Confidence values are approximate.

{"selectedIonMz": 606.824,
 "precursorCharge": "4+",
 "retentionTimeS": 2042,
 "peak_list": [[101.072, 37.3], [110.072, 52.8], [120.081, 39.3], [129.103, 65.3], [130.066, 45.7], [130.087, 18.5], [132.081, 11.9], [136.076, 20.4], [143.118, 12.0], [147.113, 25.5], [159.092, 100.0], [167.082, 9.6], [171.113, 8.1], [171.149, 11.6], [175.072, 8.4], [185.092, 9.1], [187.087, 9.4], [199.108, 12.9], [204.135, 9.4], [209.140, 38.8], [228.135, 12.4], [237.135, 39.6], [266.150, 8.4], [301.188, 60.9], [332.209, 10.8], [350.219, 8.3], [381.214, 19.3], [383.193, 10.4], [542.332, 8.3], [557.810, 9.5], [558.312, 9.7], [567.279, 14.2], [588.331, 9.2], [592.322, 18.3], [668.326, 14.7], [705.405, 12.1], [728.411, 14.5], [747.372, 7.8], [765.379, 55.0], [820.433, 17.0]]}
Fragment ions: 147.113 [y1 +K], 381.214 [y3 +SF], 567.279 [y5 +GE], 668.326 [y6 +T], 765.379 [y7 +P], 383.193 [y7++], 237.135 [b2 +HV], 350.219 [b3 +L], 592.322 [b5 +NQ], 705.405 [b6 +I], 820.433 [b7 +D], 588.331 [b10++ +KVQ], 129.103 [y1-H2O], 130.087 [y1-NH3], 747.372 [y7-H2O], 332.209 [b3-H2O], 209.140 [a2], 171.113 [internal-PT-CO], 199.108 [internal-PT], 228.135 [internal-LN], 101.072 [immonium Q], 110.072 [immonium H], 120.081 [immonium F], 159.092 [immonium W]
Match: HVLNQIDKVQVWAQPTGESFK [0.99]
Molecular formula: C110H170N30O32
Calculated mass: 2423.2597 Da
Cleavages seen: 11 of 20
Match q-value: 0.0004
Organism: Equus caballus
Observed mass: 2423.267 Da
Residues the ladder does not order: H1-V2, N4-Q5, K8-Q10, V11-Q14, G17-E18, S19-F20

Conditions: The sample derives from Equus caballus. The sample: material: synovial fluid; extract: native (no depletion). The digest was prepared with trypsin. What were the spectra measured on? Q Exactive.